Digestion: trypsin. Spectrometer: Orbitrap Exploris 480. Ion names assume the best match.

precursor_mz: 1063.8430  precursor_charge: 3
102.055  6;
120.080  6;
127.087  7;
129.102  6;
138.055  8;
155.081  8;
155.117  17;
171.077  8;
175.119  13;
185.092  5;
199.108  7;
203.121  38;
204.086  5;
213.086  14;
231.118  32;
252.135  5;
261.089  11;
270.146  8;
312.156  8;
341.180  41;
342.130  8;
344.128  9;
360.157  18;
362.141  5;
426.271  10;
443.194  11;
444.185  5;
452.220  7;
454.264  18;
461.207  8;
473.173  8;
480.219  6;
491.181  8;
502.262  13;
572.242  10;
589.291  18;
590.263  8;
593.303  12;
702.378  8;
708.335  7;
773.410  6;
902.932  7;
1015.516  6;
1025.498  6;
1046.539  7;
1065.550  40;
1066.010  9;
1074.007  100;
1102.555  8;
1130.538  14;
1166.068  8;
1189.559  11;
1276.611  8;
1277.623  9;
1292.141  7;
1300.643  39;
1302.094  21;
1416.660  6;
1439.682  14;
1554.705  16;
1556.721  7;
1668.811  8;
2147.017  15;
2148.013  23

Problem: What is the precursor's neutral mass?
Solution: 3188.507 Da, calculated as (m/z − 1.00728) × 3.

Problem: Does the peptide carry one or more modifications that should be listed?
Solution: No modification to report.

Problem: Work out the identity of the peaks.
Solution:
mz,ion
175.119,y1 +R
502.262,y4 +PTE
589.291,y5 +S
702.378,y6 +L
773.410,y7 +A
1015.516,y10 +GGQ
1102.555,y11 +S
1189.559,y12 +S
1276.611,y13 +S
1439.682,y14 +Y
1554.705,y15 +D
902.932,y17++ +HI
2147.017,y21
1074.007,y21++
1130.538,y22++ +I
1166.068,y23++ +A
1300.643,y26++ +PTA
231.118,b2 +VM
360.157,b3 +E
461.207,b4 +T
1292.141,y26-NH3++
443.194,b4-H2O
572.242,b5-H2O
1025.498,b10-H2O
203.121,a2
127.087,int(PG-CO)
155.081,int(PG)
185.092,int(SP)
199.108,int(PT)
252.135,int(PTA-H2O)
261.089,int(ME)
270.146,int(PTA)
341.180,int(PTAA)
344.128,int(MET-H2O)
362.141,int(MET)
454.264,int(PTAAI)
480.219,int(PGTSH)
491.181,int(METE)
593.303,int(PGTSHI)
102.055,imm E
1277.623,y13 isotope
2148.013,y21 isotope

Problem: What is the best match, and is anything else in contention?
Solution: VMETEPTAAIPGTSHIDYSSSGGQALSPTER
Assignment confidence: 99%

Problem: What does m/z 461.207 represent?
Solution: The m/z 461.207 peak is b4, meaning the first 4 residues (VMET), charge 1+.